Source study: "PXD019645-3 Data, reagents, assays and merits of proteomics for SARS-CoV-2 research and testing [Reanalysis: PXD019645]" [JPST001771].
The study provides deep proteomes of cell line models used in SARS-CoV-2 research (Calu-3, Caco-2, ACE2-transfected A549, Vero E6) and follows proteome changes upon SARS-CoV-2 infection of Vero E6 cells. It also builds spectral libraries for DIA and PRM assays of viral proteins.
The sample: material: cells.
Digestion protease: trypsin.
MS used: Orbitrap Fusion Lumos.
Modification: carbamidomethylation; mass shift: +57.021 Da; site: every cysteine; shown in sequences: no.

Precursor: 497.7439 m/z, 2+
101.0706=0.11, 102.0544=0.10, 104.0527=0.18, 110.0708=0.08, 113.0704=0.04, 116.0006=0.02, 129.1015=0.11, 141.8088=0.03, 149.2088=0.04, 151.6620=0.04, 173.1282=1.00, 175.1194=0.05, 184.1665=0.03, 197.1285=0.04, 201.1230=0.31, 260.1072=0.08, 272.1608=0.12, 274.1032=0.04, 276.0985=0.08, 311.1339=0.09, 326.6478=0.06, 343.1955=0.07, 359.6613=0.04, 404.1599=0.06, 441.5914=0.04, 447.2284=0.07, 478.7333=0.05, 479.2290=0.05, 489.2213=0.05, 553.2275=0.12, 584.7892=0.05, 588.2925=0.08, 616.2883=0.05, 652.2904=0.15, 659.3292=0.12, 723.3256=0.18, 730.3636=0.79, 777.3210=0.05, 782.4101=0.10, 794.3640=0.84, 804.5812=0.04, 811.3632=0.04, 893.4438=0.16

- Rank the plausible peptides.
  TVAAVM(+15.99)ACR
Certainty: confident

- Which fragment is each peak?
  173.1282  a2
794.3640  y7
730.3636  y7-CH4SO
201.1230  b2
723.3256  y6
104.0527  imm M
893.4438  y8
652.2904  y5
553.2275  y4
272.1608  b3
659.3292  y6-CH4SO
588.2925  y5-CH4SO
447.2284  y8²⁺
343.1955  b4
326.6478  y5²⁺
175.1194  y1
489.2213  precursor-NH3²⁺

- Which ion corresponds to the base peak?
  The signal at m/z 173.1282 is annotated a2: the first 2 residues (TV), charge 1+, minus CO.